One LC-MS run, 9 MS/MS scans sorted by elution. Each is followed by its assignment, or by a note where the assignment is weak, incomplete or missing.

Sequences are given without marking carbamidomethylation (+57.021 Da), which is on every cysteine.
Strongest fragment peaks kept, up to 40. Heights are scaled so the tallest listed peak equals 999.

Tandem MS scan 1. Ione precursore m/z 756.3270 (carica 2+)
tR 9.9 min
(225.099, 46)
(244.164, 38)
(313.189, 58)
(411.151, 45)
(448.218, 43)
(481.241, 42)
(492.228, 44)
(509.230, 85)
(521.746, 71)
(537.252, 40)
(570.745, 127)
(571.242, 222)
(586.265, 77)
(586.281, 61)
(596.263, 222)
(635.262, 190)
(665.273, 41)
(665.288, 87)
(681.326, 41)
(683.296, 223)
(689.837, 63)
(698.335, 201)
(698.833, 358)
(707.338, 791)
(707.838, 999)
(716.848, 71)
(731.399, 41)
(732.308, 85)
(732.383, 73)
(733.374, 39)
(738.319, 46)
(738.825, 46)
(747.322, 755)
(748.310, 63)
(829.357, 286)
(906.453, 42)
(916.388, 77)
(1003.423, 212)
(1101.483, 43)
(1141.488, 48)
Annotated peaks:
244.164,y2 +PK
635.262,y5 +SHS(ph)
732.308,y6 +P
829.357,y7 +P
916.388,y8 +S
1003.423,y9 +S
570.745,y10++ +H
509.230,b4
596.263,b5 +S
683.296,b6 +S
1101.483,b10
313.189,y3-H3PO4
586.281,y11-H3PO4++
665.288,b6-H2O
481.241,a4
707.338,p-H3PO4++
747.322,p-H2O++
225.099,int. HS
707.838,p-H3PO4++ isotope
Suggested sequence: EIEHSSPPSHS(ph)PK 0.95
Bonds covered: 8 of 12
Residues whose order the peaks leave open: E1-E3, S9-H10, P12-K13

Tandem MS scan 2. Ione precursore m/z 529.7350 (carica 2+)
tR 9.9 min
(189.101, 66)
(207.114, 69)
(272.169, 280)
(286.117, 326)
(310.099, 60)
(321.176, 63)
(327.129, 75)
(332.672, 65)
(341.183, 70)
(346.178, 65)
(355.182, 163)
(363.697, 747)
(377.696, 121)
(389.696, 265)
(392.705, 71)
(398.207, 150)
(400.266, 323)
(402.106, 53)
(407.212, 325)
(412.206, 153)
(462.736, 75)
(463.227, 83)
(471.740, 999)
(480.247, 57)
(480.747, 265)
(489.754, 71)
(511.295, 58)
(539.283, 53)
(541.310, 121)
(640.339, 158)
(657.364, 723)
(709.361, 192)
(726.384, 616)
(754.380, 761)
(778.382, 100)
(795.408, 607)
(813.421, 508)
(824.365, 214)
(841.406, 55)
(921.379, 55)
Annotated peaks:
272.169,y2 +PR
400.266,y3 +K
657.364,y5 +QE
824.365,y6 +S(ph)
402.106,b3 +FSS(ph)
511.295,y4-H2O
640.339,y5-NH3
726.384,y6-H3PO4
363.697,y6-H3PO4++
813.421,y7-H3PO4
407.212,y7-H3PO4++
207.114,a2
480.747,p-H3PO4++
Suggested sequence: FSS(ph)QEKPR 0.99
Bonds covered: 4 of 7
Residues whose order the peaks leave open: F1-S2, Q4-E5, P7-R8

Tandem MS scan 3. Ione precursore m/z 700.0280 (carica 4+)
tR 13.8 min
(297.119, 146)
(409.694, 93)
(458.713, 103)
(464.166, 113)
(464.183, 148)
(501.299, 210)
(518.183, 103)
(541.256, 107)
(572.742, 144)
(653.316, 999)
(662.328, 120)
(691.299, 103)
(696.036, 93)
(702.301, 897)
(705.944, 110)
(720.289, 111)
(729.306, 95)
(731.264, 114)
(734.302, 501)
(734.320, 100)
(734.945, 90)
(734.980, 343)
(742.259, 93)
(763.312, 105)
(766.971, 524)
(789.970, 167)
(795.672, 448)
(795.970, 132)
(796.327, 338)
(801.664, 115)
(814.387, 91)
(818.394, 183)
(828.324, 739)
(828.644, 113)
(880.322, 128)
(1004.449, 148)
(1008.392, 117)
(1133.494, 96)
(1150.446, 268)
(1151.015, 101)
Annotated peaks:
501.299,y4
818.394,y7 +SDD
409.694,y7++
1004.449,y9 +GE
1133.494,y10 +E
795.970,y22+++
828.324,y23+++ +P
297.119,b3-H2O
Suggested sequence: EGQPS(ph)PADEKGNDSDGEGESDDPEKK 0.40 / EGQPSPADEKGNDS(ph)DGEGESDDPEKK 0.20
The site of the modification is ambiguous.

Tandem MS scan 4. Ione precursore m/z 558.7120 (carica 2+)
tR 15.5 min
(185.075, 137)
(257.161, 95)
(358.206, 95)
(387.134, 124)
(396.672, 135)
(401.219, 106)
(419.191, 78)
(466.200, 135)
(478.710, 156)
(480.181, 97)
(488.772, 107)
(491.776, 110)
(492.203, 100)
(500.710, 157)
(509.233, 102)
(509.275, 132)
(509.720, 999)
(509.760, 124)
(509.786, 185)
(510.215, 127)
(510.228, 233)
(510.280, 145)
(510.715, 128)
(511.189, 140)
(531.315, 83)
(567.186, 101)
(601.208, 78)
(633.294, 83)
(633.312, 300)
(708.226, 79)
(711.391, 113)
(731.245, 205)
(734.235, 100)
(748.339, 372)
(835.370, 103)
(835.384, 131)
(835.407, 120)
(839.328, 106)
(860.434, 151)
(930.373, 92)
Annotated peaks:
633.312,y5
748.339,y6 +D
835.384,y7 +S
731.245,b8-H3PO4
509.720,p-H3PO4++
Suggested sequence: GS(ph)GSDDTELR 0.85 / GSGS(ph)DDTELR 0.05
The site of the modification is ambiguous.
Bonds covered: 3 of 9
Residues whose order the peaks leave open: G1-G3, D6-R10

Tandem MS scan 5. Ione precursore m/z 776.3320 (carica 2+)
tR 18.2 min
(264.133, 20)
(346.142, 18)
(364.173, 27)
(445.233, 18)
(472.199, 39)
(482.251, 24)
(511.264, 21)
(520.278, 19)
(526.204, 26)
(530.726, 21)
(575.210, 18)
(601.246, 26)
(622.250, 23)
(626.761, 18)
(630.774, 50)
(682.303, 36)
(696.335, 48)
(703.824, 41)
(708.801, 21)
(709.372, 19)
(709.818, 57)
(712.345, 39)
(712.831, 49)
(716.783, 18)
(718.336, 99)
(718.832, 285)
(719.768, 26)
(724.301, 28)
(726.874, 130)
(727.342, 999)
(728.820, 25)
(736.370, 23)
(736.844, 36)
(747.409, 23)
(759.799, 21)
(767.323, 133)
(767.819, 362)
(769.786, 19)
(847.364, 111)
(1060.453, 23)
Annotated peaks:
526.204,y4
682.303,y5 +R
1060.453,y8 +NYT
530.726,y8++
630.774,y10++ +AE
622.250,y10-NH3++
346.142,b3-NH3
264.133,a2
727.342,p-H3PO4++
767.323,p-H2O++
767.819,p-NH3++
Suggested sequence: QYAENYTRPSS(ph)R 0.45 / QYAENYTRPS(ph)SR 0.45
The site of the modification is ambiguous.

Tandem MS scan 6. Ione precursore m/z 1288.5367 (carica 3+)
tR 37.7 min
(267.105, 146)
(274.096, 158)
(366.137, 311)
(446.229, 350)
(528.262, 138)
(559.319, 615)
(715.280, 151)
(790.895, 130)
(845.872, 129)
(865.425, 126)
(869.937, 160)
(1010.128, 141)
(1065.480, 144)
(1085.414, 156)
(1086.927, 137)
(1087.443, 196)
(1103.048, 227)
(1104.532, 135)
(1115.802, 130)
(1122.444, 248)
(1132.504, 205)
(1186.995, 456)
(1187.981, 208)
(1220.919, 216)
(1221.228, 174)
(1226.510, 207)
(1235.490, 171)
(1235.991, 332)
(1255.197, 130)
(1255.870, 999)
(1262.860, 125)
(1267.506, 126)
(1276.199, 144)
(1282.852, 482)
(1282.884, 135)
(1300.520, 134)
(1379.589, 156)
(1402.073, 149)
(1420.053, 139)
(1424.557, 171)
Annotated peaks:
446.229,y4
559.319,y5 +L
1132.504,y10
1086.927,y19++
1122.444,y20++ +A
1235.490,y22++ +PE
1226.510,y33+++
528.262,b5
1065.480,b10
1186.995,b22++
1235.991,b23-NH3++
1255.870,p-H3PO4+++
1282.852,p-NH3+++
Suggested sequence: ADVLEAHEAEAEEPEAGKS(ph)EAEDDEDEVDDLPSSR 0.90
Bonds covered: 10 of 34
Residues whose order the peaks leave open: A1-D2, V3-E5, A6-E10, A11-E13, P14-E15, G17-E22, D23-E25, D26-D30, P32-R35

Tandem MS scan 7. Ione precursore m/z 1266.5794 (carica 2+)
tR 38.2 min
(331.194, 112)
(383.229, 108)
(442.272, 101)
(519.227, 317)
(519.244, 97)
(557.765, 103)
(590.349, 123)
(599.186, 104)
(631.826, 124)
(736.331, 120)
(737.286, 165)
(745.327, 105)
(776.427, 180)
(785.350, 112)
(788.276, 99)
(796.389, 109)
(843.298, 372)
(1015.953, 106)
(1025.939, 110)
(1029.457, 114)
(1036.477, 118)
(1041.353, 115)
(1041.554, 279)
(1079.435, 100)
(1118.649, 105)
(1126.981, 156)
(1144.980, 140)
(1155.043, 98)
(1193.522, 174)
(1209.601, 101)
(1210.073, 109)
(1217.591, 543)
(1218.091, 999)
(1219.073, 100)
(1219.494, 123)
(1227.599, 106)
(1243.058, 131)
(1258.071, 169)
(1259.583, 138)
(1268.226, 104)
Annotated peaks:
590.349,y6
776.427,y7 +W
843.298,b7
1193.522,b22++
519.227,b5-H3PO4
745.327,b7-H3PO4
737.286,b13-H2O++
1217.591,p-H3PO4++
1258.071,p-NH3++
1218.091,p-H3PO4++ isotope
Suggested sequence: HSQPS(ph)PEPHSPTEPPAWGSSIVK 0.50 / HS(ph)QPSPEPHSPTEPPAWGSSIVK 0.30 / HSQPSPEPHS(ph)PTEPPAWGSSIVK 0.05
The site of the modification is ambiguous.

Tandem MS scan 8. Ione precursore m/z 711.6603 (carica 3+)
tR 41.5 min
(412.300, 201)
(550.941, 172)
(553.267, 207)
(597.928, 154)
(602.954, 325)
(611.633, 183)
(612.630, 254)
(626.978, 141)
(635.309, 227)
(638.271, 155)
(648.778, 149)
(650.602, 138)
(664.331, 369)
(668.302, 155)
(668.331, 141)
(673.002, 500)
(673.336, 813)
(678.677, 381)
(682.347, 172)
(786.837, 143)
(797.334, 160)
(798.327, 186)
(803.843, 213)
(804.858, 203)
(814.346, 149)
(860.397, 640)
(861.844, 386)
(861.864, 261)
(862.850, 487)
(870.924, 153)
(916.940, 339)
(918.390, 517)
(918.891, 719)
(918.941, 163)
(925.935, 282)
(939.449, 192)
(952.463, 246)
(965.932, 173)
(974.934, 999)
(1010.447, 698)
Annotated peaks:
797.334,y13++
861.844,y14++ +E
918.390,y15++ +L
974.934,y16++ +L
1010.447,y17++ +A
925.935,y16-H3PO4++
965.932,y16-H2O++
952.463,b17-H3PO4++
918.891,y15++ isotope
Suggested sequence: IALLEEENSRPHTNETS(ph)L 0.40 / IALLEEENSRPHTNET(ph)SL 0.20 / IALLEEENS(ph)RPHTNETSL 0.15 / IALLEEENSRPHT(ph)NETSL 0.10
The site of the modification is ambiguous.

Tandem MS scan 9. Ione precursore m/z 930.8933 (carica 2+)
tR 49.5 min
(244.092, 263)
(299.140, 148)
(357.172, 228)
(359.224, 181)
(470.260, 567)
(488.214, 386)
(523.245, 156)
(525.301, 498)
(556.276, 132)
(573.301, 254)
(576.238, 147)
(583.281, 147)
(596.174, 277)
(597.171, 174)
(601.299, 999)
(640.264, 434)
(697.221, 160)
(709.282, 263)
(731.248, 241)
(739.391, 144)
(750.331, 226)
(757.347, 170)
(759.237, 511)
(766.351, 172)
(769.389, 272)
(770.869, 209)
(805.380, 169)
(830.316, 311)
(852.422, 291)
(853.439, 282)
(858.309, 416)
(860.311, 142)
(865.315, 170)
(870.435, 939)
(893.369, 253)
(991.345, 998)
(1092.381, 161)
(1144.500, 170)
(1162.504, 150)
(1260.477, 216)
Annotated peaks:
640.264,y5
991.345,y8 +PSS(ph)
1260.477,y11 +PAT
470.260,b4
601.299,b5 +M
769.389,b7 +PA
870.435,b8 +T
709.282,y6-H3PO4
893.369,y8-H3PO4
1162.504,y11-H3PO4
852.422,b8-H2O
573.301,a5
244.092,int. DQ
488.214,int. LDQM
596.174,int. PSS(ph)PM(ox)
759.237,int. PSS(ph)PM(ox)Y
Suggested sequence: ILDQMPATPSS(ph)PM(ox)YVD 0.85
Bonds covered: 5 of 15
Residues whose order the peaks leave open: I1-Q4, P6-A7, P9-S11, P12-D16

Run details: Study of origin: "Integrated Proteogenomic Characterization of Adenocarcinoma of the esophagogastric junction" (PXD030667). Sample origin: Homo sapiens. Protease for the digest: trypsin. Instrument | autoflex.